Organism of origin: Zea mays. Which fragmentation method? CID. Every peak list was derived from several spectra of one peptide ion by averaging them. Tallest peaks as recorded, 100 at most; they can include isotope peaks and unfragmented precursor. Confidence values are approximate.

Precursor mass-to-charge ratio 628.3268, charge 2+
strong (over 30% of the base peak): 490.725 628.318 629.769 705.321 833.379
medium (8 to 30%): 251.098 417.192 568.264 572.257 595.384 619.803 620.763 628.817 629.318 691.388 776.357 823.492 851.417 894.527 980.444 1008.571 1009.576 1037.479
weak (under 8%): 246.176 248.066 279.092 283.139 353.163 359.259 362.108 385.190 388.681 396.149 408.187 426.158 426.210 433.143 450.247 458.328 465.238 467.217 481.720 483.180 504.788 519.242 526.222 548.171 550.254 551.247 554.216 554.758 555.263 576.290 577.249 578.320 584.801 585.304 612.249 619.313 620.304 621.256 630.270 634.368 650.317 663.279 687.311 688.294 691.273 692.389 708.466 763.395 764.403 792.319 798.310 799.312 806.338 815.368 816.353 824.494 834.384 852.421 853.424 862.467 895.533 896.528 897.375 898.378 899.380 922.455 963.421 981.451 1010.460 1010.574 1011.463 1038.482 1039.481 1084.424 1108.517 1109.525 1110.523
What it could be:
- SC[Carbamidomethyl]NADIHVIVK | 99%
Modified residues: carbamidomethylation on C2; Theoretical neutral mass: 1254.6391 Da; Share of listed intensity explained: 32%; Bond coverage: 10 of 10; Stretches of unproven order: none
Identified fragments:
246.176	y2
359.259	y3
458.328	y4
595.384	y5
708.466	y6
823.492	y7
894.527	y8
1008.571	y9
504.788	y9++
584.801	y10++
248.066	b2
362.108	b3
433.143	b4
548.171	b5
798.310	b7
897.375	b8
1010.460	b9
1109.525	b10
576.290	y10-NH3++
619.313	prec-H2O++
619.803	prec-NH3++
628.318	prec++
465.238	DIHV internal
585.304	y10++ isotope
620.304	prec-NH3++ isotope
628.817	prec++ isotope
629.318	prec++ 2nd isotope
799.312	b7 isotope
824.494	y7 isotope
895.533	y8 isotope
896.528	y8 2nd isotope
898.378	b8 isotope
1009.576	y9 isotope
1010.574	y9 2nd isotope
1011.463	b9 isotope
1110.523	b10 isotope